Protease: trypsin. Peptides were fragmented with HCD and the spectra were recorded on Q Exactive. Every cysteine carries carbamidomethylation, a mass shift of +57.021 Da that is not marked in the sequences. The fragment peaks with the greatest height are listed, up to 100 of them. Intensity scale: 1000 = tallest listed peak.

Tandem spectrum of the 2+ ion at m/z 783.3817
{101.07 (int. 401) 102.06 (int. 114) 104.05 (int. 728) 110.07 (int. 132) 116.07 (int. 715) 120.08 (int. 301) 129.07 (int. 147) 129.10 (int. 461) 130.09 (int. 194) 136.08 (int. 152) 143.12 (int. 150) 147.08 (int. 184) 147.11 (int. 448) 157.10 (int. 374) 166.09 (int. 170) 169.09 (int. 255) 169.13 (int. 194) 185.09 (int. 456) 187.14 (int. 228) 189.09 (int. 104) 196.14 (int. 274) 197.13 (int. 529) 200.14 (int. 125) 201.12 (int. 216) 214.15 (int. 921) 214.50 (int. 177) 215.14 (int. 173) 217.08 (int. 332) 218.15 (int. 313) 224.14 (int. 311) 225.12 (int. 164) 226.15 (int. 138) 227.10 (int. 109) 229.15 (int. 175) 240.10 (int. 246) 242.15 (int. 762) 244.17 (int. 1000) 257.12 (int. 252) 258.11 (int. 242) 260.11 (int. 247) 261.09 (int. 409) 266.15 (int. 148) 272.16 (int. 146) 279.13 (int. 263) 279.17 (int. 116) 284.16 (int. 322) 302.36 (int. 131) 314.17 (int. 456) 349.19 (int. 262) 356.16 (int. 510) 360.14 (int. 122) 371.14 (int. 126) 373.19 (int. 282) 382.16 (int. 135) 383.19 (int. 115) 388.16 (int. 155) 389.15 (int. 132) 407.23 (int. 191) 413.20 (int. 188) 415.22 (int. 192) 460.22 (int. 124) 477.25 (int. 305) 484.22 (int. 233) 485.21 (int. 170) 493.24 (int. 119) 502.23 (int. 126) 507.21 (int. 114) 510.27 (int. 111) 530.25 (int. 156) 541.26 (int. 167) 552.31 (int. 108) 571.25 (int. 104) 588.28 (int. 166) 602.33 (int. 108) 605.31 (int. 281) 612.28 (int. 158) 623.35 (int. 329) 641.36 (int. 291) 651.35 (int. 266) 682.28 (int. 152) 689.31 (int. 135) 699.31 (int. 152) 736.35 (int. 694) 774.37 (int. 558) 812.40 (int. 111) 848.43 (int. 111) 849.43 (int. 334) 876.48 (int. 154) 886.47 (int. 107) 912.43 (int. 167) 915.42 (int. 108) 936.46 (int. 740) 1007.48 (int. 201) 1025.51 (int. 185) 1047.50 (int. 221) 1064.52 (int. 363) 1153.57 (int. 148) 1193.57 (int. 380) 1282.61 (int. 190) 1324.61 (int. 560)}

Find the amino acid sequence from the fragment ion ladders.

In neutral form, the 2+ precursor at m/z 783.3817 has a mass of 1564.749 Da.

Starting from water plus a proton (19.018), the y series reads from the C-terminus:
y1 147.11: +128.09 = K
y2 218.15: +71.04 = A
y3 349.19: +131.04 = M
y4 477.25: +128.06 = Q
y5 605.31: +128.06 = Q
y6 736.35: +131.04 = M
y7 849.43: +113.08 = L/I
y8 936.46: +87.03 = S
y9 1064.52: +128.06 = Q
y10 1193.57: +129.05 = maybe E
y11 1324.61: +131.04 = M
Last y ion to whole peptide (MH+): 241.15 = a gap that could be L/I + Q

b-ion ladder, read starting at the N-terminus, from a single proton (1.007):
b2 242.15: +241.14 = a gap that could be L/I + Q
b3 373.19: +131.04 = M
b4 502.23: +129.04 = maybe E

Result: (241.14 Da)M(129.04 Da)QSLMQQMAK, incomplete where a mass is shown. L stands for leucine or isoleucine, which have the same mass.

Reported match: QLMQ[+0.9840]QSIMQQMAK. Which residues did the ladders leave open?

- QL: calculated 241.143, observed 241.14
- Q[+0.9840]: calculated 129.043, observed 129.04
Whole peptide: calculated 1564.741 Da, measured 1564.749.

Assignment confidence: very strong
Annotation: a1 101.07, imm M 104.05, y1-H2O 129.10, y1-NH3 130.09, y1 147.11, y2-H2O 200.14, y2-NH3 201.12, a2 214.15, y2 218.15, b2-H2O 224.14, b2-NH3 225.12, b2 242.15, int. QQ 257.12, int. Q[+0.9840]Q 258.11, int. MQ 260.11, int. MQ[+0.9840] 261.09, y3 349.19, b3-NH3 356.16, b3 373.19, int. MQQ 388.16, int. MQ[+0.9840]Q 389.15, y4-NH3 460.22, y4 477.25, b4-H2O 484.22, b4-NH3 485.21, b4 502.23, y5-NH3 588.28, y5 605.31, b5-H2O 612.28, b6-H2O 699.31, y6 736.35, prec-H2O++ 774.37, b7-H2O 812.40, y7 849.43, y8 936.46, y9-NH3 1047.50, y9 1064.52, y10 1193.57, y11 1324.61